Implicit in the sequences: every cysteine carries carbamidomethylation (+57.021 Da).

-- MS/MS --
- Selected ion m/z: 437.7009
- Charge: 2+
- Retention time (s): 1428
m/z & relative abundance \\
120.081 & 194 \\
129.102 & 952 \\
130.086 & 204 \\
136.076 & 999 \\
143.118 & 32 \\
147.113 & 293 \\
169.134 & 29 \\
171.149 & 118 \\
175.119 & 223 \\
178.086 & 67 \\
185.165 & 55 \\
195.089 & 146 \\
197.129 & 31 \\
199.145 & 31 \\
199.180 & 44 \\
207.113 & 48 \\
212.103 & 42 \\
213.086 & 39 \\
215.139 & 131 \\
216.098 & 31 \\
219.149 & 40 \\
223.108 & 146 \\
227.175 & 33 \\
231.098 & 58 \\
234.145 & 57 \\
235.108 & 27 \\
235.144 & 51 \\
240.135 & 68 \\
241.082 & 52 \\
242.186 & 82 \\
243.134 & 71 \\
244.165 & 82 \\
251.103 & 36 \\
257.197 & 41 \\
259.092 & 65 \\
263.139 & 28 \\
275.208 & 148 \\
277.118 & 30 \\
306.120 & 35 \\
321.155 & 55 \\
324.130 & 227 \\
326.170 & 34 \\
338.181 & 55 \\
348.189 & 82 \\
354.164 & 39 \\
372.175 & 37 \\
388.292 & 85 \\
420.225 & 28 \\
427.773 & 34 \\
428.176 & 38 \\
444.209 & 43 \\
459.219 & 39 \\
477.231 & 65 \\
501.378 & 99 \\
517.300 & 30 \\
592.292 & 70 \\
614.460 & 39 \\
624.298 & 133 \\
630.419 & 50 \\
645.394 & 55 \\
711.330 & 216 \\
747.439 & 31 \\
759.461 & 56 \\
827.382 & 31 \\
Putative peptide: YSFENSK
Confidence: very high, 99%
Formula: C39H55N9O14; Monoisotopic mass: 873.3868 Da; Mass error: +0.5 ppm; Explained intensity: 52%; Backbone bonds with an ion: 6 of 6; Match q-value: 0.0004; Precursor neutral mass: 873.387 Da; Stretches of unproven order: none
Peak identities: y1 147.113; y2 234.145; y3 348.189; y4 477.231; y5 624.298; y6 711.330; b2 251.103; y1-H2O 129.102; y1-NH3 130.086; y4-H2O 459.219; a2 223.108; imm. F 120.081; imm. Y 136.076

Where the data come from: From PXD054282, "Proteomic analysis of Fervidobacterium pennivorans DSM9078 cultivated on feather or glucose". Species sampled: Fervidobacterium pennivorans DSM 9078. Recorded for this sample: strain: DSM 9078; genome: CP003260. Proteins were digested with trypsin. Measured on Orbitrap Exploris 480.